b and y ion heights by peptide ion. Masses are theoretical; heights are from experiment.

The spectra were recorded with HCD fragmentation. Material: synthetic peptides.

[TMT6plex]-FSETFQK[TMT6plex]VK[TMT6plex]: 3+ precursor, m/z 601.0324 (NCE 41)
<peaks>
376.276;100.0 "y1"
377.239;22.0 "b1"
416.805;6.0 "y3++"
464.271;11.0 "b2"
475.344;33.0 "y2"
480.834;8.0 "y4++"
554.368;6.0 "y5++"
593.313;23.0 "b3"
604.892;15.0 "y6++"
663.877;14.0 "b7++"
669.413;7.0 "y7++"
694.361;15.0 "b4"
712.929;15.0 "y8++"
713.411;22.0 "b8++"
832.602;6.0 "y3"
841.429;8.0 "b5"
969.488;10.0 "b6"
1107.729;2.0 "y5"
</peaks>

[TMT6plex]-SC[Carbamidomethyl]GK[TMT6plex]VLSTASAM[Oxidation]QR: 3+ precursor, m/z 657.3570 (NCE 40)
<peaks>
175.119;87.7 "y1"
303.178;33.3 "y2"
317.202;26.3 "b1"
340.163;1.8 "y6++"
446.260;59.7 "b4++"
477.233;12.3 "b2"
495.794;75.4 "b5++"
534.254;10.5 "b3"
552.336;63.1 "b6++"
595.852;49.1 "b7++"
646.376;57.9 "b8++"
679.319;5.3 "y6"
681.894;68.4 "b9++"
725.410;100.0 "b10++"
747.419;10.5 "y12++"
760.929;42.1 "b11++"
780.367;3.5 "y7"
827.434;3.5 "y13++"
834.447;17.5 "b12++"
891.512;8.8 "b4"
898.476;7.0 "b13++"
980.483;7.0 "y9"
990.581;5.3 "b5"
1103.665;3.5 "b6"
1190.697;3.5 "b7"
</peaks>

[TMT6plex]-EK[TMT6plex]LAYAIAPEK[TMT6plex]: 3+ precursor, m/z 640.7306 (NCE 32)
<peaks>
301.689;35.0 "y3++"
337.208;8.0 "y4++"
358.739;4.0 "b2++"
359.213;2.0 "b1"
376.276;16.0 "y1"
415.281;9.0 "b3++"
450.800;28.0 "b4++"
505.318;8.0 "y2"
532.331;42.0 "b5++"
567.850;100.0 "b6++"
602.371;96.0 "y3"
624.392;80.0 "b7++"
659.910;80.0 "b8++"
673.408;41.0 "y4"
772.958;2.0 "b10++"
781.490;2.0 "y10++"
786.492;11.0 "y5"
829.555;1.0 "b3"
857.529;8.0 "y6"
900.592;3.0 "b4"
1020.593;5.0 "y7"
1063.655;3.0 "b5"
1091.630;2.0 "y8"
1134.692;6.0 "b6"
1247.776;4.0 "b7"
1318.813;5.0 "b8"
</peaks>

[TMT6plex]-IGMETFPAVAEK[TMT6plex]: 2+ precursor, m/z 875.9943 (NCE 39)
<peaks>
343.254;56.0 "b1"
376.276;85.0 "y1"
400.276;45.0 "b2"
505.318;39.0 "y2"
531.316;34.0 "b3"
576.355;60.0 "y3"
660.359;64.0 "b4"
675.424;21.0 "y4"
746.461;10.0 "y5"
761.406;64.0 "b5"
843.514;100.0 "y6"
908.475;46.0 "b6"
990.582;15.0 "y7"
1005.528;5.0 "b7"
1076.565;17.0 "b8"
1091.630;10.0 "y8"
1175.633;12.0 "b9"
1220.672;5.0 "y9"
1246.670;4.0 "b10"
1351.713;2.0 "y10"
1375.713;3.0 "b11"
1408.734;8.0 "y11"
</peaks>

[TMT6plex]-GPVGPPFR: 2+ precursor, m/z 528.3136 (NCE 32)
<peaks>
175.119;75.0 "y1"
287.192;28.0 "b1"
322.187;1.0 "y2"
384.244;1.0 "b2"
385.221;1.0 "y7++"
419.240;2.0 "y3"
483.313;23.0 "b3"
516.293;11.0 "y4"
540.334;100.0 "b4"
573.314;13.0 "y5"
637.387;10.0 "b5"
672.383;5.0 "y6"
769.436;25.0 "y7"
881.508;31.0 "b7"
</peaks>

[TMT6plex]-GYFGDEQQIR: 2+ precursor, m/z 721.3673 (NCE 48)
<peaks>
175.119;100.0 "y1"
287.192;78.0 "b1"
288.203;20.0 "y2"
416.262;10.0 "y3"
450.255;74.0 "b2"
544.320;23.0 "y4"
597.323;28.0 "b3"
654.345;25.0 "b4"
673.363;38.0 "y5"
769.372;92.0 "b5"
788.390;2.0 "y6"
845.411;4.0 "y7"
898.414;14.0 "b6"
992.480;2.0 "y8"
1026.473;6.0 "b7"
</peaks>

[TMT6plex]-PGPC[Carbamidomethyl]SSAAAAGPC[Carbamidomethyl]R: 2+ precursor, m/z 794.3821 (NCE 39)
<peaks>
175.119;91.0 "y1"
327.223;5.0 "b1"
384.244;100.0 "b2"
432.202;20.0 "y3"
489.224;36.0 "y4"
560.261;26.0 "y5"
602.763;8.0 "y12++"
631.298;17.0 "y6"
641.328;18.0 "b4"
702.335;23.0 "y7"
728.360;18.0 "b5"
773.372;42.0 "y8"
815.392;23.0 "b6"
860.404;25.0 "y9"
886.429;42.0 "b7"
947.436;29.0 "y10"
957.466;64.0 "b8"
1028.503;70.0 "b9"
1099.540;50.0 "b10"
1107.467;11.0 "y11"
1156.562;43.0 "b11"
1204.520;48.0 "y12"
1261.541;44.0 "y13"
1413.645;23.0 "b13"
</peaks>

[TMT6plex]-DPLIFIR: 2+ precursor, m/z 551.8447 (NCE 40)
<peaks>
175.119;46.0 "y1"
288.203;4.0 "y2"
345.197;66.0 "b1"
435.271;5.0 "y3"
442.250;6.0 "b2"
548.355;3.0 "y4"
555.334;39.0 "b3"
661.440;2.0 "y5"
668.418;41.0 "b4"
758.492;100.0 "y6"
815.486;21.0 "b5"
928.570;4.0 "b6"
</peaks>